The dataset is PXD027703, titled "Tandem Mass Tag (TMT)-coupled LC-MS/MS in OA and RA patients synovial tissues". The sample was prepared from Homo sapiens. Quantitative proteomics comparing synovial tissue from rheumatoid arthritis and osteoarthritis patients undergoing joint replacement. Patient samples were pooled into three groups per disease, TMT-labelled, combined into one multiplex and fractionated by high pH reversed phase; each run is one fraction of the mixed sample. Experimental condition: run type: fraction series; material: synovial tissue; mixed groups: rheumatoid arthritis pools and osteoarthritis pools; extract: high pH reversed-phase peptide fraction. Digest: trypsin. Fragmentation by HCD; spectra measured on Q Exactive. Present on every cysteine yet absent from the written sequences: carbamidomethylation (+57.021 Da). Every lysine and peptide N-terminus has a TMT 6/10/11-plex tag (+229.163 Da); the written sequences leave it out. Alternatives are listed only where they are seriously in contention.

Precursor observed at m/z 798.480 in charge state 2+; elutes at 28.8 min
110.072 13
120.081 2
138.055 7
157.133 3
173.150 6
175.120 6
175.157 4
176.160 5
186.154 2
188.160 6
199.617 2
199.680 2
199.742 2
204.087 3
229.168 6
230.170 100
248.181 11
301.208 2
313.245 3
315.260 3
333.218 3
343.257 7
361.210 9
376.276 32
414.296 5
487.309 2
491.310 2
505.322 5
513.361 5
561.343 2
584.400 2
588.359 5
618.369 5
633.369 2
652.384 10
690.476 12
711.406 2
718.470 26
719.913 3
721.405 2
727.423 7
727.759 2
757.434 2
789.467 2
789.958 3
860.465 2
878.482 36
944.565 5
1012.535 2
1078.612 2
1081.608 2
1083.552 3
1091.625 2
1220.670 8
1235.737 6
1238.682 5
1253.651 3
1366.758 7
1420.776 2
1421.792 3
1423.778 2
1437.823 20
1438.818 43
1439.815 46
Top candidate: MKPEFEK
Assignment confidence: probable
Modifications: only the fixed ones | Molecular formula: C65[13C]12H125N12[15N]3O18S | Calculated mass: 1594.9361 Da | Protein's organism: Homo sapiens | Residues the ladder does not order: P3-E4
Interpreted peaks: cleaved tag = 230.170, y5 = 878.482, y1 = 376.276, b2 = 718.470, a2 = 690.476, y3 = 652.384, b1 = 361.210, b6 = 1220.670, y6 = 1235.737, b4 = 944.565, y6 2+ = 618.369, y2 = 505.322, a1 = 333.218, p-NH3 2+ = 789.958, b5 = 1091.625, y2-H2O = 487.309, imm(F) = 120.081, p-H2O 2+ = 789.467, y5-H2O = 860.465